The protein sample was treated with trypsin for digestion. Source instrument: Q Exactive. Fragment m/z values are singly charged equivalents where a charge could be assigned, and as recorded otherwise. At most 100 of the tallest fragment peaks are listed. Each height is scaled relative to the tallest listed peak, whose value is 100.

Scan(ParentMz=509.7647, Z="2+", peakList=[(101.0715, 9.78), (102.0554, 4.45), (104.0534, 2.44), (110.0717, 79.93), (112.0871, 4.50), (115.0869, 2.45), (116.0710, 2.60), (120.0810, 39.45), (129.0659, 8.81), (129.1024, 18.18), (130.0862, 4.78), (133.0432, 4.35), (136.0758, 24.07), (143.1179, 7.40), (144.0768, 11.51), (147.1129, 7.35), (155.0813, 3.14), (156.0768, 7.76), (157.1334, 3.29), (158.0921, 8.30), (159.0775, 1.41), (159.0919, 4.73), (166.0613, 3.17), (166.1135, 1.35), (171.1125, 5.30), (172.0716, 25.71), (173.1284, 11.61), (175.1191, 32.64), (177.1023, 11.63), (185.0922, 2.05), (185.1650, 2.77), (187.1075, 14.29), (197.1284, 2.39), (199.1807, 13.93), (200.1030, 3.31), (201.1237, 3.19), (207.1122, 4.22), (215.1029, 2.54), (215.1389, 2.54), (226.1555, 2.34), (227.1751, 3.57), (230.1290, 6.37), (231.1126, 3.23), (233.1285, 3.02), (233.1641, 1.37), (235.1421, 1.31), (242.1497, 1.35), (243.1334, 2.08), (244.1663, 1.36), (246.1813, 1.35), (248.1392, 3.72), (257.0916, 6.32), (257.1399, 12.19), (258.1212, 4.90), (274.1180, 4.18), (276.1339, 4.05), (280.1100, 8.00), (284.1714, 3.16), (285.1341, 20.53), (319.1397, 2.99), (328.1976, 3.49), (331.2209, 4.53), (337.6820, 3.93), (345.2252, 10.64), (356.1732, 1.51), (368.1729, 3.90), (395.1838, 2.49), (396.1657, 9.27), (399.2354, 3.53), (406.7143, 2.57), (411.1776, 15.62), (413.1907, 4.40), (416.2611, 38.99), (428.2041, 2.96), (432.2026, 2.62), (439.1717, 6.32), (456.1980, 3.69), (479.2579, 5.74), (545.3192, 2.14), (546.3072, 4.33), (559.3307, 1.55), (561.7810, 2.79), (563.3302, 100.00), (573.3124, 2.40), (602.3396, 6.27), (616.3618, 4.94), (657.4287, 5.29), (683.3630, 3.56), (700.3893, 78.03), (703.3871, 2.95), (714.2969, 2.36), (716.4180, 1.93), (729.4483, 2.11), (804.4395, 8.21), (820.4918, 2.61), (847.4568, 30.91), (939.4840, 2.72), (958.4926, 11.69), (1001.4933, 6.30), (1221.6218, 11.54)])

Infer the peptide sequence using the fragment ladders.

Given a precursor m/z of 509.7647 and a charge of 2+, the neutral mass equals 1017.515 Da.

From the C-terminus, the y series, with water plus one proton (19.018) as its origin:
y1 175.1191: +156.1013 = R
y3 345.2252: +170.1061 = a gap that could be A + V, or G + L/I
y4 416.2611: +71.0359 = A
y5 563.3302: +147.0691 = F
y6 700.3893: +137.0591 = H
y7 847.4568: +147.0675 = F
Step from the final y ion to the whole peptide (MH+): 171.07 = a gap that could be G + N

b ladder (N-terminus first), start = proton (1.007):
b? 172.0716: +171.0643 = a gap that could be G + N
b? 319.1397: +147.0681 = F
b? 456.1980: +137.0583 = H

Partial sequence: <171.0643>FHFA<170.1061>R.

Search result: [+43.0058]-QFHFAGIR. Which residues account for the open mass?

171.0643: [+43.0058]-Q, 171.064 by calculation
170.1061: GI, 170.106 by calculation
The whole peptide comes to 1017.514 Da, against 1017.515 measured.

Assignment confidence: 90%
Labelled peaks:
mz,ion
175.1191,y(1)
345.2252,y(3)
416.2611,y(4)
563.3302,y(5)
700.3893,y(6)
847.4568,y(7)
172.0716,b(1)
319.1397,b(2)
456.1980,b(3)
158.0921,y(1)-NH3
328.1976,y(3)-NH3
399.2354,y(4)-NH3
546.3072,y(5)-NH3
683.3630,y(6)-NH3
439.1717,b(3)-NH3
714.2969,b(6)-NH3
144.0768,a(1)
428.2041,a(3)
129.0659,int(AG)
143.1179,int(GI-CO)
171.1125,int(GI)
242.1497,int(AGI)
257.1399,int(FH-CO)
276.1339,int(FAG)
285.1341,int(FH)
356.1732,int(HFA)
413.1907,int(HFAG)
432.2026,int(FHF)
101.0715,immonium Q
110.0717,immonium H
112.0871,immonium R-NH3
120.0810,immonium F